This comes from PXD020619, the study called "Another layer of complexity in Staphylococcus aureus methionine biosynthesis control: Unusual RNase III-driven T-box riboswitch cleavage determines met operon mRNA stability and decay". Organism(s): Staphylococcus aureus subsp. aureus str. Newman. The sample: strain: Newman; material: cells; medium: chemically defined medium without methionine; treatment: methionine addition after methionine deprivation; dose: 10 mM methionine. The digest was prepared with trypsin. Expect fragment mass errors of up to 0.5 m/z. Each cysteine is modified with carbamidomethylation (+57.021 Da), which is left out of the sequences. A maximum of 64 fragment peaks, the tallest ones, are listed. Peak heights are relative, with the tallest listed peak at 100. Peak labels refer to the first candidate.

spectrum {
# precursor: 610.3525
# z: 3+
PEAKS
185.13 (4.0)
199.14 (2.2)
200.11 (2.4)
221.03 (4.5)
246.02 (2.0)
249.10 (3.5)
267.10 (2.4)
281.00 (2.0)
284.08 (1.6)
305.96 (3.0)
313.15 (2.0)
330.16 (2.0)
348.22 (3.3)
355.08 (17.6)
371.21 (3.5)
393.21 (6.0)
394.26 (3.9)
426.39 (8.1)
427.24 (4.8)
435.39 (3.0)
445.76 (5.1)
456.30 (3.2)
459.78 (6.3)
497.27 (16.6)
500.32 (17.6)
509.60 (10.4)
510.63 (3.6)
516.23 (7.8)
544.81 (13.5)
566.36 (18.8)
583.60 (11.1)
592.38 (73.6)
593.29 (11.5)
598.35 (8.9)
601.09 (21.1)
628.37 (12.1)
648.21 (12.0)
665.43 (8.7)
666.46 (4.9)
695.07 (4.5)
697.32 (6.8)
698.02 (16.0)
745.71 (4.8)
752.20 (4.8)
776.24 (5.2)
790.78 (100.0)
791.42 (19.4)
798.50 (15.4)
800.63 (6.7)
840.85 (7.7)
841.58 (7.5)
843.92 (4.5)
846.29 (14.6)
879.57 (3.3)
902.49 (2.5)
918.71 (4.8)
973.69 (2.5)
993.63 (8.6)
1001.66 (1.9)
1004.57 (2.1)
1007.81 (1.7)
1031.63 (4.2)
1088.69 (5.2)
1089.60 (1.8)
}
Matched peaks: 592.38 b(12)-H2O++, 500.32 y(4)+, 798.50 y(7)+, 544.81 b(11)++, 628.37 y(5)+, 665.43 b(13)++, 516.23 b(10)++, 459.78 b(9)++, 1088.69 b(11)+, 918.71 b(9)+, 695.07 y(12)++, 843.92 y(15)++, 1031.63 b(10)+, 185.13 y(1)+, 371.21 y(6)++, 879.57 y(16)++, 456.30 y(8)++, 313.15 b(4)+, 1089.60 b(11)+ 13C
Call: AAAVQIHNLLGIQPFAR[Label:13C(6)15N(4)]
Assignment confidence: secure, 99%
Formula: C77[13C]6H135N21[15N]4O21; Explained intensity: 32%; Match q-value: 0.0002; Protein: 3-hydroxy-3-methylglutaryl coenzyme A synthase (mvaS, A0A0H3KAI2); Position in protein: 87-103; Order taken from the database: A3-V4, I6-L9, P14-A16